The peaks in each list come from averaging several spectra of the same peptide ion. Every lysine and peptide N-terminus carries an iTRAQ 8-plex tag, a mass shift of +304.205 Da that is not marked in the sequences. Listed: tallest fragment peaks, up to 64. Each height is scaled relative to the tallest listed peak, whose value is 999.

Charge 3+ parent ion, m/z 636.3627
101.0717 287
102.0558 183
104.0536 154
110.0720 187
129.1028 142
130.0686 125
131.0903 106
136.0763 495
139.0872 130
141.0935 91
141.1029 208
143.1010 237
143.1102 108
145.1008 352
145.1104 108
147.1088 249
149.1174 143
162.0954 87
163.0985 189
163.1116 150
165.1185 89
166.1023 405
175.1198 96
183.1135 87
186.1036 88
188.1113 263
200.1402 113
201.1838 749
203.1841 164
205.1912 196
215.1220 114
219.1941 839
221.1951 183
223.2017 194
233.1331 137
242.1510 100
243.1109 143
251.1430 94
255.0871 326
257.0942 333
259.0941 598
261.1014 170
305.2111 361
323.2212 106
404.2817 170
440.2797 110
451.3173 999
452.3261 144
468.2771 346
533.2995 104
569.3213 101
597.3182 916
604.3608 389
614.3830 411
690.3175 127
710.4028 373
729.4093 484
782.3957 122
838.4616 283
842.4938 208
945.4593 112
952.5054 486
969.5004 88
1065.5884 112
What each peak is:
451.32 → y1 +K
614.38 → y2 +Y
729.41 → y3 +D
842.49 → y4 +I
468.28 → b1 +Y
597.32 → b2 +E
710.40 → b3 +I
838.46 → b4 +Q
952.51 → b5 +N
1065.59 → b6 +L
440.28 → a1
569.32 → a2
101.07 → imm Q
102.06 → imm E
136.08 → imm Y
305.21 → whole tag
452.33 → y1 isotope
Best candidate: YEIQNLIDYK (99%)
Chemical formula: C74[13C]14H139N19[15N]2O25 | Theoretical neutral mass: 1906.0661 Da | Intensity explained: 40% | Backbone bonds with an ion: 9 of 9

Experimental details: This sample is of Escherichia coli origin. Fragmentation | HCD.